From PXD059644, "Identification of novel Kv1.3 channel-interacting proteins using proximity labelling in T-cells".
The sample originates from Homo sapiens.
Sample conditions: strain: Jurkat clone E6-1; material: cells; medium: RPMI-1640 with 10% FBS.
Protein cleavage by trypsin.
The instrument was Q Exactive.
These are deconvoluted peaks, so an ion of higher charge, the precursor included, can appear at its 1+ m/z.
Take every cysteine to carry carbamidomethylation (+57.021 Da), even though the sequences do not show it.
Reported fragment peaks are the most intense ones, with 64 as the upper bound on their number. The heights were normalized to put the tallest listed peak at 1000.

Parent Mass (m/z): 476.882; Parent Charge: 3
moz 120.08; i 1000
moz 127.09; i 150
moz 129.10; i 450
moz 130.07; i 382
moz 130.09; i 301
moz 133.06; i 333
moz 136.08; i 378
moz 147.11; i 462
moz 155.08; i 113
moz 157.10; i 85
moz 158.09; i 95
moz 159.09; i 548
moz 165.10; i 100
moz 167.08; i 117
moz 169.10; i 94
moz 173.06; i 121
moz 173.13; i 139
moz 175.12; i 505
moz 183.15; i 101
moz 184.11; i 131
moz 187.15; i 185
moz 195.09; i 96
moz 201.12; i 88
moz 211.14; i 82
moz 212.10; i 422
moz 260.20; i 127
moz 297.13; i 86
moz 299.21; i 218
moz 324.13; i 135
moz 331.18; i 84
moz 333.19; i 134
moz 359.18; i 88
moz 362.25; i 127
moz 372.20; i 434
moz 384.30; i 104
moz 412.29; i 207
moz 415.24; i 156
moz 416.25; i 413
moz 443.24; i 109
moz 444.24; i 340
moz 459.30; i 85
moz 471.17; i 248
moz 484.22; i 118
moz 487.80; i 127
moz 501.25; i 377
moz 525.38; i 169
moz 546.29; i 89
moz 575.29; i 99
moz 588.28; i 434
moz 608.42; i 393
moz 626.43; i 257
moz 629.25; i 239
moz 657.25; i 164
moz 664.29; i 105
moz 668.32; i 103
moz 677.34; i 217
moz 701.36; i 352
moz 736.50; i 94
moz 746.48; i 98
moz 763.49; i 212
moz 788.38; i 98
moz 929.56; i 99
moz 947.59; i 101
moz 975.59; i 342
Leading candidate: HGEM(+15.99)WAISPNDR
Chance of being right: 99%
Alternative assignments: none found
Theoretical neutral mass: 1427.6252 Da
Cleavages seen: 8 of 11
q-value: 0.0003
Protein match: Erbin (ERBIN, Q96RT1)
Location: 1053-1064
Taxon: Homo sapiens
Peak assignments:
* 158.09 = y1-NH3
* 159.09 = imm. W
* 175.12 = y1
* 195.09 = b2
* 324.13 = b3
* 471.17 = b4
* 484.22 = y4-NH3
* 501.25 = y4
* 588.28 = y5
* 629.25 = a5
* 657.25 = b5
* 664.29 = b6-CH4SO
* 701.36 = y6